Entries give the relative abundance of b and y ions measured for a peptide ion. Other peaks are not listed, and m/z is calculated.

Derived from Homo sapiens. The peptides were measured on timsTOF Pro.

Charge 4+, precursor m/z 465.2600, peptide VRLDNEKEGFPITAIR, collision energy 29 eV
* 359.2401, 307 "y3"
* 428.2378, 123 "b7++"
* 460.2878, 999 "y4"
* 484.2878, 617 "b4"
* 492.7591, 474 "b8++"
* 521.2698, 310 "b9++"
* 573.3719, 310 "y5"
* 594.8040, 366 "b10++"
* 598.3307, 609 "b5"
* 670.4246, 135 "y6"
* 727.3734, 394 "b6"
* 745.3859, 36 "y13++"
* 855.4683, 255 "b7"
* 984.5109, 247 "b8"

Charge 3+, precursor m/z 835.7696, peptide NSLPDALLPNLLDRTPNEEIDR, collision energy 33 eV
* 290.1459, 855 "y2"
* 315.1663, 999 "b3"
* 388.1827, 624 "y6++"
* 565.2834, 86 "y9++"
* 824.4512, 365 "b8"
* 841.4288, 797 "y14++"
* 872.4108, 403 "y7"
* 897.9709, 932 "y15++"
* 921.5040, 461 "b9"
* 1047.5449, 500 "y18++"
* 1096.0713, 778 "y19++"
* 1152.6133, 672 "y20++"

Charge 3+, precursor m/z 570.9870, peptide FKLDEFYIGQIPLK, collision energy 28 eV
* 276.1707, 639 "b2"
* 357.2496, 999 "y3"
* 470.3337, 969 "y4"
* 504.2816, 819 "b4"
* 598.3923, 979 "y5"
* 633.3243, 709 "b5"
* 655.4138, 919 "y6"
* 768.4978, 260 "y7"
* 780.3926, 759 "b6"
* 931.5612, 210 "y8"
* 943.4560, 370 "b7"

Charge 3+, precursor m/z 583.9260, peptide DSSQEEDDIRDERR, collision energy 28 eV
* 422.7410, 54 "y6++"
* 460.2627, 539 "y3"
* 480.2545, 819 "y7++"
* 537.7679, 568 "y8++"
* 547.1995, 377 "b5"
* 575.2896, 359 "y4"
* 602.2892, 568 "y9++"
* 666.8105, 999 "y10++"
* 730.8398, 724 "y11++"
* 774.3558, 557 "y12++"
* 817.8719, 867 "y13++"
* 1175.4811, 197 "b10"

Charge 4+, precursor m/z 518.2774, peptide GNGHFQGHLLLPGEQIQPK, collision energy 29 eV
* 244.1656, 415 "y2"
* 366.1520, 305 "b4"
* 372.2242, 490 "y3"
* 418.1833, 999 "b8++"
* 474.7254, 290 "b9++"
* 485.3082, 649 "y4"
* 531.2674, 575 "b10++"
* 587.8094, 539 "b11++"
* 613.3668, 355 "y5"
* 641.2791, 300 "b6"
* 698.3005, 90 "b7"
* 729.3679, 275 "b14++"
* 742.4094, 270 "y6"
* 779.4410, 105 "y14++"
* 835.3594, 385 "b8"
* 896.4836, 160 "y8"
* 948.4435, 290 "b9"
* 1061.5276, 380 "b10"

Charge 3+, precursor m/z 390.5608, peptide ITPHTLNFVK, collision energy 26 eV
* 393.2496, 129 "y3"
* 429.7452, 999 "y7++"
* 449.2507, 352 "b4"
* 507.2926, 683 "y4"
* 550.2984, 410 "b5"
* 620.3766, 388 "y5"
* 721.4243, 359 "y6"
* 777.4254, 338 "b7"
* 858.4832, 654 "y7"

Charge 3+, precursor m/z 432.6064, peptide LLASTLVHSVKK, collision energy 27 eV
* 275.2078, 581 "y2"
* 299.6872, 694 "y5++"
* 374.2762, 999 "y3"
* 405.7634, 567 "y7++"
* 456.2873, 588 "y8++"
* 461.3082, 850 "y4"
* 486.2922, 404 "b5"
* 499.8033, 694 "y9++"
* 535.3218, 957 "y10++"
* 591.8639, 531 "y11++"
* 598.3671, 730 "y5"
* 599.3763, 418 "b6"
* 697.4355, 652 "y6"
* 698.4447, 971 "b7"
* 810.5196, 460 "y7"
* 911.5673, 418 "y8"
* 998.5993, 822 "y9"
* 1069.6365, 163 "y10"

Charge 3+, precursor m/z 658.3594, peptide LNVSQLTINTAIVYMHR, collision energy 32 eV
* 228.1343, 157 "b2"
* 312.1779, 506 "y2"
* 327.2027, 513 "b3"
* 443.2184, 999 "y3"
* 542.2933, 246 "b5"
* 552.7845, 561 "y9++"
* 606.2817, 691 "y4"
* 655.3774, 609 "b6"
* 705.3501, 664 "y5"
* 756.4250, 150 "b7"
* 780.4218, 643 "y13++"
* 818.4341, 438 "y6"
* 823.9378, 424 "y14++"
* 869.5091, 595 "b8"
* 873.4720, 205 "y15++"
* 889.4713, 630 "y7"
* 930.4935, 637 "y16++"
* 990.5189, 342 "y8"
* 1104.5619, 602 "y9"
* 1217.6460, 192 "y10"
* 1318.6936, 410 "y11"

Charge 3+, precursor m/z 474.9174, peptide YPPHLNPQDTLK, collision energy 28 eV
* 260.1969, 689 "y2"
* 261.1234, 758 "b2"
* 361.2445, 715 "y3"
* 476.2715, 422 "y4"
* 495.2350, 896 "b4"
* 533.2880, 999 "y9++"
* 581.8144, 775 "y10++"
* 604.3301, 577 "y5"
* 608.3191, 456 "b5"
* 701.3828, 508 "y6"
* 722.3621, 276 "b6"
* 815.4258, 448 "y7"
* 928.5098, 344 "y8"

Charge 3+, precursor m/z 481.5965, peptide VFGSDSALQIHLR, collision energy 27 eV
* 247.1441, 414 "b2"
* 288.2030, 336 "y2"
* 390.2480, 350 "y6++"
* 425.2619, 746 "y3"
* 425.7665, 368 "y7++"
* 469.2825, 387 "y8++"
* 526.7960, 442 "y9++"
* 538.3460, 396 "y4"
* 570.3120, 557 "y10++"
* 598.8228, 396 "y11++"
* 666.4045, 999 "y5"
* 672.3569, 285 "y12++"
* 779.4886, 483 "y6"
* 850.5258, 244 "y7"
* 937.5578, 226 "y8"
* 1052.5847, 497 "y9"

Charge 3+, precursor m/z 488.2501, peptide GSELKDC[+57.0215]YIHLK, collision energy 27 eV
* 397.2558, 768 "y3"
* 510.3398, 528 "y4"
* 538.7815, 807 "y8++"
* 595.3235, 999 "y9++"
* 659.8448, 817 "y10++"
* 673.4032, 778 "y5"
* 790.3400, 759 "b7"
* 833.4338, 86 "y6"
* 948.4608, 202 "y7"
* 953.4033, 778 "b8"
* 1076.5558, 672 "y8"